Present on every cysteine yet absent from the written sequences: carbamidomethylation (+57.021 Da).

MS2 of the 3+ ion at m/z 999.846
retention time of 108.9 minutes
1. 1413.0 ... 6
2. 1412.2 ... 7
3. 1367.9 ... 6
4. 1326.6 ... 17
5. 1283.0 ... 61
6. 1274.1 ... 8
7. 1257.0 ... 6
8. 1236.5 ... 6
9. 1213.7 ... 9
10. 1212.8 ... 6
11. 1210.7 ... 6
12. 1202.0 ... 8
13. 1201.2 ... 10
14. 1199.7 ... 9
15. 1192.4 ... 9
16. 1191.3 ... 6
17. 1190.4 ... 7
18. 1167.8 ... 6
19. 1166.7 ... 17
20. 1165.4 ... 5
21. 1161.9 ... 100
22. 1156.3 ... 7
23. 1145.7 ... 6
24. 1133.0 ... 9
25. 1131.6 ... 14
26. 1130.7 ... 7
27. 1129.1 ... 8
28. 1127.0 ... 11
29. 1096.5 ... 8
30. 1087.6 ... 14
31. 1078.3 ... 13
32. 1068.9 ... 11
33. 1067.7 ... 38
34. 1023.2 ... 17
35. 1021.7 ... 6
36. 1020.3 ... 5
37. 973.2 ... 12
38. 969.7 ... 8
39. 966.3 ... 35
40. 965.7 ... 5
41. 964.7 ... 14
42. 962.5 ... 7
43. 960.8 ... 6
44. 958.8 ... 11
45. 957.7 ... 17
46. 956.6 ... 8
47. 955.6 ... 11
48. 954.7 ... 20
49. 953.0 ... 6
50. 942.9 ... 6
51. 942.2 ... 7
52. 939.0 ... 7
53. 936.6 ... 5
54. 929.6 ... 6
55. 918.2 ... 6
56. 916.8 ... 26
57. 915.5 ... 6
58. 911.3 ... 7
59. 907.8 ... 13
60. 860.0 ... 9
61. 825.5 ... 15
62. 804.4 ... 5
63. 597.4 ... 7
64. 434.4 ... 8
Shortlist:
1. TYQLLLRDQGSEEGQLVLEDIYSTAR (prob. 90%)
Theoretical neutral mass: 2996.5091 Da
Explained intensity: 44%
Bond coverage: 10 of 25
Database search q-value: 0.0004
Protein: Leucine rich repeat neuronal 4 (LRRN4, A0A8V0Z6Z2)
Protein's organism: Gallus gallus
Fragment matches:
  434.4 y_4
  597.4 y_5
  825.5 y_7
  954.7 y_8
  1067.7 y_9
  1166.7 y_10
  1190.4 y_21++
  1131.6 b_9
  860.0 b_15++
  916.8 b_16++
  966.3 b_17++
  1201.2 b_21++
  1283.0 b_22++
  1326.6 b_23++
  936.6 y_8-H2O
  907.8 b_16-H2O++
  1078.3 b_19-H2O++
  1192.4 b_21-H2O++
  955.6 y_8 iso1
  1167.8 y_10 iso1

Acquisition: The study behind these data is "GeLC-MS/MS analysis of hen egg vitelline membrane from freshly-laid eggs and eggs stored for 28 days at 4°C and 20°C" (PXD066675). Sample origin: Gallus gallus. The study asks how the proteome of the hen egg vitelline membrane changes during 28 days of egg storage at 4 °C and at 20 °C. Membranes from freshly laid eggs and from stored eggs were pooled (six pools of four eggs per condition) and analysed by label-free GeLC-MS/MS in technical triplicate. Sample conditions: strain: Lohmann Tradition laying hens; material: egg vitelline membrane; time: 0 days (freshly laid); treatment: none (freshly laid). Enzymatic digestion was performed using trypsin. MS/MS acquired on LTQ Orbitrap Velos. The fragment scans are low resolution (about ±0.5 m/z).